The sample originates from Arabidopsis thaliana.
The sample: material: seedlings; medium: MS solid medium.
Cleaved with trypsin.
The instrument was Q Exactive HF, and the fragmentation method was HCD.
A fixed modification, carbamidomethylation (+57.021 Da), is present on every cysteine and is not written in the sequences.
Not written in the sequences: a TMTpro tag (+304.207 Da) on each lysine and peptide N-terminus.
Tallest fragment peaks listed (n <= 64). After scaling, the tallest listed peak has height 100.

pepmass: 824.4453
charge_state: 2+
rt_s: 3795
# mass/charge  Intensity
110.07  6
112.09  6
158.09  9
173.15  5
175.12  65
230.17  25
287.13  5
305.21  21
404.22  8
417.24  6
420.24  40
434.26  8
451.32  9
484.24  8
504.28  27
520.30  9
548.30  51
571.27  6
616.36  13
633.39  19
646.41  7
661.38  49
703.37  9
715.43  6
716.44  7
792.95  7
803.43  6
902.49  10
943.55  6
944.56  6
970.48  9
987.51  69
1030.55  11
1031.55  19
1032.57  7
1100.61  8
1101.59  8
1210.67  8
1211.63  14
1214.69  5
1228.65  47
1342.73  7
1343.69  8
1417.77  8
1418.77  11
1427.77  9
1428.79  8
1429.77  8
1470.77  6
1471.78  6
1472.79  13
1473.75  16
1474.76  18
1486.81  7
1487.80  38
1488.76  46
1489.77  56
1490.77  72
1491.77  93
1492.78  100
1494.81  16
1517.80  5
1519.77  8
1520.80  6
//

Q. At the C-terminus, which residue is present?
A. R = arginine.

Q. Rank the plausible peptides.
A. DQIPSGIESLER
ID confidence: very strong
Runners-up: none found

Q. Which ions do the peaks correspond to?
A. immonium R-NH3 (112.09) | y1-NH3 (158.09) | y1 (175.12) | y2-NH3 (287.13) | cleaved tag (305.21) | y3 (417.24) | b1 (420.24) | int. PSGIE (484.24) | y4 (504.28) | a2 (520.30) | b2 (548.30) | int. PSGIES (571.27) | a3 (633.39) | b3 (661.38) | y7 (803.43) | b6 (902.49) | y9-NH3 (970.48) | y9 (987.51) | y11-NH3 (1211.63) | y11 (1228.65)

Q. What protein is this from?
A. Ubiquitin-like domain-containing protein (Q9FH07), residues 541 to 552 (shared; other genes: 4).

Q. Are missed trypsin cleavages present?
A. Count: 0.

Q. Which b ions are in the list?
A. b1, b2, b3 and b6.

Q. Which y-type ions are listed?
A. y1, y3, y4, y7, y9 and y11.